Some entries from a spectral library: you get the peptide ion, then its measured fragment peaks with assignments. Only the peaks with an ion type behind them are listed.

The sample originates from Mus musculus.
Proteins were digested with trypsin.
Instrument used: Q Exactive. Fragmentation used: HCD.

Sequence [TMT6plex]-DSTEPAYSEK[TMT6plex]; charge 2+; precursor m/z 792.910
136.076:35 immonium Y;
169.097:38 int(PA);
230.170:999 intact tag;
345.198:519 b1;
376.276:547 y1;
404.236:129 a2;
432.229:257 b2;
505.319:142 y2;
515.269:63 b3-H2O;
533.276:237 b3;
592.351:306 y3;
634.324:231 a4;
644.310:129 b4-H2O;
662.319:551 b4;
755.412:111 y4;
759.373:55 b5;
783.909:34 precursor-H2O 2+;
784.410:61 precursor-H2O 2+ isotope;
802.415:63 a6;
826.452:69 y5;
830.409:139 b6;
923.504:528 y6;
993.471:70 b7;
1240.622:61 y9
Posterior probability: 0.99

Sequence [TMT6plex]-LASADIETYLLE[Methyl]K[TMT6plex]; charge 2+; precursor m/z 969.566
136.076:157 immonium Y;
230.170:999 intact tag;
315.260:199 a1;
343.254:292 b1;
376.276:361 y1;
414.291:133 b2;
501.323:63 b3;
519.334:199 y2;
572.362:46 b4;
632.420:50 y3;
687.387:300 b5;
745.498:61 y4;
800.472:50 b6;
908.570:37 y5
Posterior probability: 0.90